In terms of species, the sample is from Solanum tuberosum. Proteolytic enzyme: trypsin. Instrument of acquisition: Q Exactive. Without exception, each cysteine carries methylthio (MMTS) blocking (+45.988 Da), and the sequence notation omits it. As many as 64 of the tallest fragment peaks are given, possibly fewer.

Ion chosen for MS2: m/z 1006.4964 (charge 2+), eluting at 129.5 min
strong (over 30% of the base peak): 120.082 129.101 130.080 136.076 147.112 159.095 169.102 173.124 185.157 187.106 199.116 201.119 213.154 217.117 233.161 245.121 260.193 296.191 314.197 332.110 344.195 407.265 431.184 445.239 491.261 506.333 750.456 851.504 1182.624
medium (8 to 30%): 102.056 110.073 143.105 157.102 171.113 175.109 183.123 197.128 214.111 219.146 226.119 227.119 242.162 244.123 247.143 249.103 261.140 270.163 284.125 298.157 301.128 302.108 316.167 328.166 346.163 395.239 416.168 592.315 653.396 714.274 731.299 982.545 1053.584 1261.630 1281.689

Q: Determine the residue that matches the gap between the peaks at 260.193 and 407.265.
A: The gap equals 147.072 and corresponds to phenylalanine (F), which has a residue mass of 147.068.

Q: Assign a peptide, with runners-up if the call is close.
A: VSEDWNVEAMPTFVFIK - secure

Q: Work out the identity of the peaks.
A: 129.101 is y1-H2O, 120.082 is imm F, 407.265 is y3, 147.112 is y1, 851.504 is y7, 260.193 is y2, 187.106 is b2, 332.110 is internal SED, 1182.624 is y10, 431.184 is b4, 506.333 is y4, 1053.584 is y9, 592.315 is internal PTFVF, 982.545 is y8, 102.056 is imm E, 714.274 is b6-NH3, 731.299 is b6, 1281.689 is y11, 653.396 is y5

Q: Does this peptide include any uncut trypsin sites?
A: No.